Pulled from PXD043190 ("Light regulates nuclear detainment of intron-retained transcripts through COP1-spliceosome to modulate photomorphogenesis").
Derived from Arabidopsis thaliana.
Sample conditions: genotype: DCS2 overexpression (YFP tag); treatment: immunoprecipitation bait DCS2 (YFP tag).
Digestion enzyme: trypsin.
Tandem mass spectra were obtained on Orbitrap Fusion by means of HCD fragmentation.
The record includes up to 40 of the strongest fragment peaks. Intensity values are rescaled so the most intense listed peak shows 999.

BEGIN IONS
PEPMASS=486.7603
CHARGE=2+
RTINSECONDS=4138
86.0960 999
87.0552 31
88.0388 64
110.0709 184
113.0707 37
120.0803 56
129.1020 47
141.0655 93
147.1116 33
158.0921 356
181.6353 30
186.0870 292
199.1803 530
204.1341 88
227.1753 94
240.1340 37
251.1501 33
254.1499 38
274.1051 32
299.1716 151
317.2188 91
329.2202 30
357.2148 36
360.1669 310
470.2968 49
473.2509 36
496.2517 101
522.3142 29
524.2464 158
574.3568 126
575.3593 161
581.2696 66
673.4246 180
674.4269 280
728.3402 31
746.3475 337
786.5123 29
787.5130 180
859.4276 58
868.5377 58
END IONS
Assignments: 360.1669 -> y3 +HGF, 473.2509 -> y4 +I, 746.3475 -> y7 +GSE, 859.4276 -> y8 +I, 227.1753 -> b2 +LI, 728.3402 -> y7-H2O, 199.1803 -> a2, 251.1501 -> internal-IH, 274.1051 -> internal-GSE, 86.0960 -> imm. L/I, 110.0709 -> imm. H, 120.0803 -> imm. F
Putative IDs:
1. LIGSEIHGF, 0.98
Termini: one end was not made by the enzyme
Order not shown by the fragments: G3-E5, H7-F9